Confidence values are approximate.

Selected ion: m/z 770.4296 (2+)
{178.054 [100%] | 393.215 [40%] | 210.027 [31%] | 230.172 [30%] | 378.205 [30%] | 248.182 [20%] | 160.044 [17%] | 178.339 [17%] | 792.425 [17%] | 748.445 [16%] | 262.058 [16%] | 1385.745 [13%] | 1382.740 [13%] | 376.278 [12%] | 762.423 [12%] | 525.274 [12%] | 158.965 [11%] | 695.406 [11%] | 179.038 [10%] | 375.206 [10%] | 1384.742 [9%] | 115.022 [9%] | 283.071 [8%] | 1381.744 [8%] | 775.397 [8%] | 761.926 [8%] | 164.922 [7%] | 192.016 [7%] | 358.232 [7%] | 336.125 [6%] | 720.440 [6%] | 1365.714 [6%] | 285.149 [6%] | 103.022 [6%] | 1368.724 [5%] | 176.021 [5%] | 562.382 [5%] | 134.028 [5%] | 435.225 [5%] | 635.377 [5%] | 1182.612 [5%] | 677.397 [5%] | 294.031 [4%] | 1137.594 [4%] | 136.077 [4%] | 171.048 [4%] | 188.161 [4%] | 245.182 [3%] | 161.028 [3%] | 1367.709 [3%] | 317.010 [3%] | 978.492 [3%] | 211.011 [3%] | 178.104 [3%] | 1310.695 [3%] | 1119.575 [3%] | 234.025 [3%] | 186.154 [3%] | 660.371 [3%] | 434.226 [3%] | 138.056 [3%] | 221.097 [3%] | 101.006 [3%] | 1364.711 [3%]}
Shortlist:
- (tmt)-QYRN(deam)GESVK(tmt) - moderate
Fragment matches: 376.278 = y1 | 562.382 = y3 | 748.445 = y5 | 358.232 = b1 | 677.397 = b3 | 792.425 = b4 | 978.492 = b6 | 660.371 = b3-NH3 | 775.397 = b4-NH3 | 761.926 = prec-NH3++ | 136.077 = Y immonium | 230.172 = whole tag | 762.423 = prec-NH3++ isotope

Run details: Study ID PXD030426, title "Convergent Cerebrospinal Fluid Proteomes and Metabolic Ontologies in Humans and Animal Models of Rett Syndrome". The study's record names Homo sapiens and Rattus norvegicus. Proteins were proteolysed with trypsin. The fragmentation method was HCD, and the measurements were made on Orbitrap Fusion Lumos.